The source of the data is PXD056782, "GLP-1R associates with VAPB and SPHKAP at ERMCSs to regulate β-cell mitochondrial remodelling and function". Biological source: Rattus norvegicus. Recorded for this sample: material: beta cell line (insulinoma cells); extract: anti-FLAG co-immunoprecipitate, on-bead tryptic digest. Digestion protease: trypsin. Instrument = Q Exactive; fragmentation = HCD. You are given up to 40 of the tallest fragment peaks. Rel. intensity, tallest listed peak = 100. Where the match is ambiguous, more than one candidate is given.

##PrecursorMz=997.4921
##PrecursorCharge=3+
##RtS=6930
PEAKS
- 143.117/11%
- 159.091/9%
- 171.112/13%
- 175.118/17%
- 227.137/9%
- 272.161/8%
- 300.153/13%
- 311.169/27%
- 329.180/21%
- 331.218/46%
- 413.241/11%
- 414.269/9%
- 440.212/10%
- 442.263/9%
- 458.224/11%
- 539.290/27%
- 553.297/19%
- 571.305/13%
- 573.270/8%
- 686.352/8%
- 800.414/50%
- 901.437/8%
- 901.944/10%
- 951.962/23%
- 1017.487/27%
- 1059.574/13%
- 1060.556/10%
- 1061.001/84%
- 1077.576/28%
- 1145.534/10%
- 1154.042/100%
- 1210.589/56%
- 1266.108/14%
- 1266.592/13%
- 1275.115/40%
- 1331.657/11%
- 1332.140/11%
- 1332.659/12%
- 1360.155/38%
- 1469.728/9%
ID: SAIGLELWSMTSDIFFDNFIISGDRR
Probability: 99%
Monoisotopic mass: 2989.4644 Da
Share of listed intensity explained: 93%
Bond coverage: 13 of 25
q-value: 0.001
From protein: Calnexin (Canx, P35565)
Location: 421-446
Species: Rattus norvegicus
Observed mass: 2989.454 Da
Peptide ends: one end was not made by the enzyme
Peak assignments: 175.118: y1+; 331.218: y2+; 1077.576: y9+; 539.290: y9++; 800.414: y13++; 901.437: y15++; 951.962: y16++; 1017.487: y17++; 1061.001: y18++; 1154.042: y19++; 1210.589: y20++; 1275.115: y21++; 1331.657: y22++; 1360.155: y23++; 272.161: b3+; 329.180: b4+; 442.263: b5+; 571.305: b6+; 573.270: y5-NH3+; 686.352: y6-NH3+; 1059.574: y9-H2O+; 1060.556: y9-NH3+; 1145.534: y19-NH3++; 1266.108: y21-H2O++; 1266.592: y21-NH3++; 311.169: b4-H2O+; 553.297: b6-H2O+; 414.269: a5+; 143.117: internal IG-CO; 171.112: internal IG; 300.153: internal GLE; 413.241: internal IGLE; 159.091: imm(W); 901.944: y15++ iso1